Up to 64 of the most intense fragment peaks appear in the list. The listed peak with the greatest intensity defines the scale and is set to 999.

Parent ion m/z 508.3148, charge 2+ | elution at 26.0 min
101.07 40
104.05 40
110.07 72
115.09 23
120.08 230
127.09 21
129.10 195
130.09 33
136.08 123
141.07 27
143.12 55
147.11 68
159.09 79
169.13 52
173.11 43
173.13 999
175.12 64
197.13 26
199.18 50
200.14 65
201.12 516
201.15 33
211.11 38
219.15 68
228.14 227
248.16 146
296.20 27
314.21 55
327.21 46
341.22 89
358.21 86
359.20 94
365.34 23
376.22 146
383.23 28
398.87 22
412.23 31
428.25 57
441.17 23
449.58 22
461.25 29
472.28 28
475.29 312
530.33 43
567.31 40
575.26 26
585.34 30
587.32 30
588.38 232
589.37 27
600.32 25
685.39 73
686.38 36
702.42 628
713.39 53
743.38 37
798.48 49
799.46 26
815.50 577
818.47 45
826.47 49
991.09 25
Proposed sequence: SLLNIVQTK (secure)
Modified residues: none | Elemental formula: C45H82N12O14 | Precursor error: +7.6 ppm | Matched intensity: 73% | Source protein: siroheme decarboxylase (DEACI_2422, A0A8S0WP75) | Position in protein: 7-15 | Species: Acididesulfobacillus acetoxydans | Order not fixed by the main ion series: S1-L2
Peaks accounted for: 101.07: Imm-Q, 129.10: y1-H2O, 130.09: y1-NH3, 147.11: y1, 173.13: a2, 200.14: internal LN-CO, 201.12: b2, 228.14: internal LN, 248.16: y2, 296.20: b3-H2O, 314.21: b3, 327.21: internal NIV, 341.22: internal LLN, 358.21: y3-H2O, 359.20: y3-NH3, 376.22: y3, 428.25: b4, 475.29: y4, 588.38: y5, 685.39: y6-NH3, 702.42: y6, 798.48: y7-NH3, 815.50: y7

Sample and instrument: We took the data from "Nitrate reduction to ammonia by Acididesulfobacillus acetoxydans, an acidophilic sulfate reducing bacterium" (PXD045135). The sample was sourced from Acididesulfobacillus acetoxydans. Sample details: strain: DSM 29876; material: cells; medium: anoxic basal medium with glycerol and yeast extract; time: mid-exponential phase; treatment: sulfate as electron acceptor (20 mM sulfate). Peptides were produced with trypsin as the protease. MS/MS on Orbitrap Exploris 480, fragmentation by HCD.